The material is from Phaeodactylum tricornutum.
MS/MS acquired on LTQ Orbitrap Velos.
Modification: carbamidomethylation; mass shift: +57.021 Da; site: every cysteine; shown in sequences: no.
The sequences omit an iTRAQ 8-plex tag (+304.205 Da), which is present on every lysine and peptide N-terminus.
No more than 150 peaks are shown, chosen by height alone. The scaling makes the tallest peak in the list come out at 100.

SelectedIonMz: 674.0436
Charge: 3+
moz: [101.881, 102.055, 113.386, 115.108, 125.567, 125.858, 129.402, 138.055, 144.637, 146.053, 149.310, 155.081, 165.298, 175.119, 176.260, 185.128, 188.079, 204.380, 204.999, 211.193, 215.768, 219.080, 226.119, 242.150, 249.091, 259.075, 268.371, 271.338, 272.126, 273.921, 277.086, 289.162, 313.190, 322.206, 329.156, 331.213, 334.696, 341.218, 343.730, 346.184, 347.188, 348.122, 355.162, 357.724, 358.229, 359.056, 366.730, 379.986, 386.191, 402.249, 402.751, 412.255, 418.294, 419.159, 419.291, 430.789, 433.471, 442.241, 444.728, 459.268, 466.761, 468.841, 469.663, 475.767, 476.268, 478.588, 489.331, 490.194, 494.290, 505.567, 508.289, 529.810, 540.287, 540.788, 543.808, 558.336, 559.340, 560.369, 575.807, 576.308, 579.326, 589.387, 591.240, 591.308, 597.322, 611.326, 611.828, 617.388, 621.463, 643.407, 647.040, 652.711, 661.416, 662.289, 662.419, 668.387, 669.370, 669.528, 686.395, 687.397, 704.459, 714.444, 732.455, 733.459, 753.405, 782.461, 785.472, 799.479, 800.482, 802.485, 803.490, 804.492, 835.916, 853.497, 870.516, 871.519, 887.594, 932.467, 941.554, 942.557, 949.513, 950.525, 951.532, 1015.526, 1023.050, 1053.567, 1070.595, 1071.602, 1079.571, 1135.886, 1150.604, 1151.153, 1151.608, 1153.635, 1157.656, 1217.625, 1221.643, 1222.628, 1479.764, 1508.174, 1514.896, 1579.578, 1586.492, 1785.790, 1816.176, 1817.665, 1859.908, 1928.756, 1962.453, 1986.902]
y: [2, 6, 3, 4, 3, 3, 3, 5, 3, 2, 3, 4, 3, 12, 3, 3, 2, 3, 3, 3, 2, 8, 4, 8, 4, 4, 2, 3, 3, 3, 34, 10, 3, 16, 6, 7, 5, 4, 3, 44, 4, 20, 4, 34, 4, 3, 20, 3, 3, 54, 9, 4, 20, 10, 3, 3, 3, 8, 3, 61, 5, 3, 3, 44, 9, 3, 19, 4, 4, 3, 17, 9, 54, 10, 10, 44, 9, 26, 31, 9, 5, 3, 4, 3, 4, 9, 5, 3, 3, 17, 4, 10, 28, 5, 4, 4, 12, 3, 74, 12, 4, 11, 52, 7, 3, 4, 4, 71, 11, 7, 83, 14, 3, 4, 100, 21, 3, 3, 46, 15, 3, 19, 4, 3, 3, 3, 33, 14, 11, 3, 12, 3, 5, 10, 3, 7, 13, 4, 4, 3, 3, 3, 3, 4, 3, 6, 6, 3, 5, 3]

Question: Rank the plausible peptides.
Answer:
1. IAATAAM(ox)EAALQVIGNR (0.99)

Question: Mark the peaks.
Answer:
- y1, 175.12
- y2, 289.16
- y3, 346.18
- y4, 459.27
- y5, 558.34
- y6, 686.40
- y7, 799.48
- y8, 870.52
- y9, 941.55
- y10, 1070.60
- y11, 1217.63
- b1, 418.29
- b2, 489.33
- b3, 560.37
- b4, 661.42
- b5, 732.46
- b6, 803.49
- b7, 950.53
- b8, 1079.57
- b9, 1150.60
- b10, 1221.64
- y3-NH3, 329.16
- y4-NH3, 442.24
- y6-NH3, 669.37
- y10-NH3, 1053.57
- y11-CH4SO, 1153.64
- b4-H2O, 643.41
- b5-H2O, 714.44
- b10-CH4SO, 1157.66
- a5, 704.46
- p-CH4SO³⁺, 652.71
- int(AL), 185.13
- int(AM(ox)), 219.08
- int(LQ), 242.15
- int(M(ox)E-CO), 249.09
- int(M(ox)E-H2O), 259.08
- int(EAA), 272.13
- int(M(ox)E), 277.09
- int(ALQ), 313.19
- int(LQV), 341.22
- int(AM(ox)E), 348.12
- int(ALQV), 412.26
- int(AAM(ox)E), 419.16
- immonium E, 102.06
- tag reporter, 115.11
- y3 13C, 347.19
- b1 13C, 419.29
- y5 13C, 559.34
- b4 13C, 662.42
- y6 13C, 687.40
- b5 13C, 733.46
- y7 13C, 800.48
- b6 13C, 804.49
- y8 13C, 871.52
- y9 13C, 942.56
- b7 13C, 951.53
- y10 13C, 1071.60
- b9 13C, 1151.61
- b10 13C, 1222.63

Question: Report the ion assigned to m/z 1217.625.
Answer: At m/z 1217.625: y11, corresponding to the last 11 residues (MEAALQVIGNR), charge 1+.